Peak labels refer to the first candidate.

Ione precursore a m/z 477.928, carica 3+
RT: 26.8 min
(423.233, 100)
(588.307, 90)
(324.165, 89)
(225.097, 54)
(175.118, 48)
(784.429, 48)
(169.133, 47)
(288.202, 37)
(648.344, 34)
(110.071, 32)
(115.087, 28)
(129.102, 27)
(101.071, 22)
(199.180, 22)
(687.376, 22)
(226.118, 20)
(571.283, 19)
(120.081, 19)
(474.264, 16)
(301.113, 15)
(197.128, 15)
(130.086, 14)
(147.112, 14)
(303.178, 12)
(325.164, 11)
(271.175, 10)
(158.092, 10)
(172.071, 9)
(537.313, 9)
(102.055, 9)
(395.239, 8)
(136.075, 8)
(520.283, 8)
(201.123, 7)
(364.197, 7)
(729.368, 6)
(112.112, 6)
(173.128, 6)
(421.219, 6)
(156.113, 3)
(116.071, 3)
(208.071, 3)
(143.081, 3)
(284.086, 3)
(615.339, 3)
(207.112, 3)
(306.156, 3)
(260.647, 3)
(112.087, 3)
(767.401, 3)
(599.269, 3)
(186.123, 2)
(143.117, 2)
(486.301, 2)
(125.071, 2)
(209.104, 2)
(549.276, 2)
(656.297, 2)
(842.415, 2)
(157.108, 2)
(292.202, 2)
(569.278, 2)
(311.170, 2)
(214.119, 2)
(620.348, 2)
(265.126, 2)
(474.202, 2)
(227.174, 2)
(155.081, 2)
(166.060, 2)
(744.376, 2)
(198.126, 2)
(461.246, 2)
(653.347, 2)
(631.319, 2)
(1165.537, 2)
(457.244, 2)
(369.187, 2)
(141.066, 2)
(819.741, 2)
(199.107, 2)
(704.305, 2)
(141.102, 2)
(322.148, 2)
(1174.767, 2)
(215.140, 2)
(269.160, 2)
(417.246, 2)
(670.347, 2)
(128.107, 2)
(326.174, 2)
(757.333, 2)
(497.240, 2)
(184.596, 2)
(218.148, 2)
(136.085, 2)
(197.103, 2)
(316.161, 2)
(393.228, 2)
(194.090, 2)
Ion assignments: y1 175.118, y2 288.202, y3 417.246, y4 474.264, y5 588.307, y6 687.376, y7 784.429, b2 225.097, b3 324.165, b4 423.233, b5 520.283, b5²⁺ 260.647, b6 648.344, y1-H2O 157.108, y1-NH3 158.092, y2-NH3 271.175, y4-NH3 457.244, y5-NH3 571.283, y6-NH3 670.347, y7-NH3 767.401, b3-H2O 306.156, b6-NH3 631.319, b6-NH3²⁺ 316.161, b7-H2O²⁺ 364.197, a2 197.103, a4 395.239, a6 620.348, VP-CO internal 169.133, NG internal 172.071, VN-CO internal 186.123, VP internal 197.128, VN internal 214.119, PQ internal 226.118, NGE internal 301.113, PVN internal 311.170, imm. Q 101.071, imm. E 102.055, imm. H 110.071, imm. R-NH3 112.087
First choice: SHVVPQPVNGEIR [high]
Formula: C62H102N20O19; From protein: Basic helix-loop-helix ARNT-like protein 1 (BMAL1, O00327); Taxon: Homo sapiens; Neutral mass: 1430.762 Da; Stretches of unproven order: S1-H2

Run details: The biological material was derived from Homo sapiens. The protease used was trypsin. Mass spectrometer: Q Exactive. Fragmentation method: HCD.